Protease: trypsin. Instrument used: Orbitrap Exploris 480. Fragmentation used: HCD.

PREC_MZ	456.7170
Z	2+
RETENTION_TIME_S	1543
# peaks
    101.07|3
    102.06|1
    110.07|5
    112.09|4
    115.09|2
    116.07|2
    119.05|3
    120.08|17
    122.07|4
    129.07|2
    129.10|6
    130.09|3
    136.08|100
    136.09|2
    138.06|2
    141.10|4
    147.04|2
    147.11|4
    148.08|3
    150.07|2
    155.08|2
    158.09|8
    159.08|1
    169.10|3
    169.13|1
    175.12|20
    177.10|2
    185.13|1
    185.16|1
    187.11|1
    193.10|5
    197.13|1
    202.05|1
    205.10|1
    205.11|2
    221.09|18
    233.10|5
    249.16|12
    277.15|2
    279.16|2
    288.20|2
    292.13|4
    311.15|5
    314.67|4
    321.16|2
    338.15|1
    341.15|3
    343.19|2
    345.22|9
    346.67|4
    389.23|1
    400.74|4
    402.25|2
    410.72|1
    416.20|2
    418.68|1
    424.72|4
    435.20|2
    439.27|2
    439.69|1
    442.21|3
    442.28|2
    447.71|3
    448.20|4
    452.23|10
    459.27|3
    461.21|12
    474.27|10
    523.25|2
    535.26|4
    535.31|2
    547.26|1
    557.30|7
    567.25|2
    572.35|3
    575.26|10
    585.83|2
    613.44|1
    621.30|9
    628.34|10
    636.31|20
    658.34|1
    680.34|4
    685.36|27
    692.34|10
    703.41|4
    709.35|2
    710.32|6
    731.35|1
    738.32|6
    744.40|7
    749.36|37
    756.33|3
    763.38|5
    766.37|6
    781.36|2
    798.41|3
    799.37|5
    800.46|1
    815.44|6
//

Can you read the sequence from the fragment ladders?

The precursor at m/z 456.7170, charge 2+, has a neutral mass of 911.419 Da.

y fragments, read from the C-terminus, starting with one water and one proton (19.018):
y1 175.12: +156.10 = R
y2 288.20: +113.08 = L/I
y3 345.22: +57.02 = G
y4 474.27: +129.05 = E
y5 621.30: +147.03 = M(+15.99)
y6 692.34: +71.04 = A
y7 749.36: +57.02 = G
Interval from the last y ion to the full peptide (MH+): 163.07 = Y

b ladder (N-terminus first), start = proton (1.007):
b2 221.09: +220.08 = a gap that could be G + Y
b3 292.13: +71.04 = A

Match = YGAM[Oxidation]EGLR, mass (calc.) = 911.417 Da. Caveat: nothing in these steps tells L from I.

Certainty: 99%
Matched peaks: 101.07 = internal GA-CO, 102.06 = imm E, 112.09 = imm R-NH3, 129.07 = internal GA, 136.08 = imm Y, 158.09 = y1-NH3, 175.12 = y1, 193.10 = a2, 221.09 = b2, 279.16 = y5-CH4SO^2, 288.20 = y2, 292.13 = b3, 311.15 = y5^2, 314.67 = y6-CH4SO^2, 345.22 = y3, 346.67 = y6^2, 424.72 = parent-CH4SO^2, 447.71 = parent-H2O^2, 448.20 = parent-NH3^2, 474.27 = y4, 557.30 = y5-CH4SO, 621.30 = y5, 628.34 = y6-CH4SO, 685.36 = y7-CH4SO, 692.34 = y6, 731.35 = y7-H2O, 749.36 = y7